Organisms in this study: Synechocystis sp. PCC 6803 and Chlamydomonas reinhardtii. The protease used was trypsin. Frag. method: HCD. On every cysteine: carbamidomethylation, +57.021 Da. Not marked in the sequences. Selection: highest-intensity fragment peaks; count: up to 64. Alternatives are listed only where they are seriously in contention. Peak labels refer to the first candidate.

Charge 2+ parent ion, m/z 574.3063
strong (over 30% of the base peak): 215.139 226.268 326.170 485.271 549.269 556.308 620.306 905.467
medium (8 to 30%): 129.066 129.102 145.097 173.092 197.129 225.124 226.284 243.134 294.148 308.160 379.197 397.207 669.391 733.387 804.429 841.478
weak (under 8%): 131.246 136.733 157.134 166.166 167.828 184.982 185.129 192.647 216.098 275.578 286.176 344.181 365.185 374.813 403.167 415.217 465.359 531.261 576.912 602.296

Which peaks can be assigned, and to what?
{"y2 +M(ox)K": 294.148, "y3 +A": 365.185, "y5 +PS": 549.269, "y6 +A": 620.306, "y7 +L": 733.387, "y8 +A": 804.429, "y9 +T": 905.467, "b2 +EI": 243.134, "b3 +T": 344.181, "b4 +A": 415.217, "y1-H2O": 129.102, "y5-CH4SO": 485.271, "y5-H2O": 531.261, "y6-CH4SO": 556.308, "y6-H2O": 602.296, "y7-CH4SO": 669.391, "y9-CH4SO": 841.478, "b2-H2O": 225.124, "b3-H2O": 326.170, "b4-H2O": 397.207, "a2": 215.139, "int(TA-CO)": 145.097, "int(AL-CO)": 157.134, "int(TA)": 173.092, "int(AL)": 185.129, "int(ITA)": 286.176}

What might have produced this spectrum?
EITALAPSAM(ox)K, very high, 99%

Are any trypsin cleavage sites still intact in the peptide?
Missed cleavages: none.